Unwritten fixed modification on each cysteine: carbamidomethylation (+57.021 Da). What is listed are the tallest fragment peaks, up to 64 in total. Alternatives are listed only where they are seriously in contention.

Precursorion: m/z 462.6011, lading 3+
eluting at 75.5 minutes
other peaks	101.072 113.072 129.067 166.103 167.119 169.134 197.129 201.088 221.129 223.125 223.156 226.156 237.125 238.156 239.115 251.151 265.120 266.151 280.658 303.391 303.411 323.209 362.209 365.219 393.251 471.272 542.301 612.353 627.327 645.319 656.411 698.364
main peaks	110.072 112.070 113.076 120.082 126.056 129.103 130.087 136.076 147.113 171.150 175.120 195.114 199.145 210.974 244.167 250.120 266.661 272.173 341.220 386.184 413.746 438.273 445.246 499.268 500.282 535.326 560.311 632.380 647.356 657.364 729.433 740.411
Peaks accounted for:
- y1, 147.113
- y2, 244.167
- y3, 341.220
- y4, 438.273
- y5, 535.326
- y6, 632.380
- y7, 729.433
- y7^2+, 365.219
- y8^2+, 413.746
- b2, 199.145
- b3, 362.209
- b5, 560.311
- b6, 657.364
- y1-H2O, 129.103
- y1-NH3, 130.087
- y2-H2O, 226.156
- y3-H2O, 323.209
- b4-H2O, 445.246
- b5-H2O, 542.301
- a2, 171.150
- internal PP-CO, 167.119
- internal PP, 195.114
- internal YT-CO, 237.125
- internal YT, 265.120
- Y immonium, 136.076
Best match: VVYTPPPPPPPPK (firm)
Modifications: none; Formula: C69H104N14O16; Monoisotopic mass: 1384.7755 Da; Error: +4.3 ppm; Explained intensity: 51%; Bond coverage: 10 of 12; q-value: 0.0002; Measured neutral mass: 1384.781 Da; Order not fixed by the main ion series: T4-P5

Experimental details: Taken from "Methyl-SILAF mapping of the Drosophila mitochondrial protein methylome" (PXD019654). Material from Drosophila melanogaster was analysed. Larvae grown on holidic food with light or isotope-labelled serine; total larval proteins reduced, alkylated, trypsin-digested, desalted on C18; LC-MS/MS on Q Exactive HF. Protease: trypsin. Fragmentation = HCD.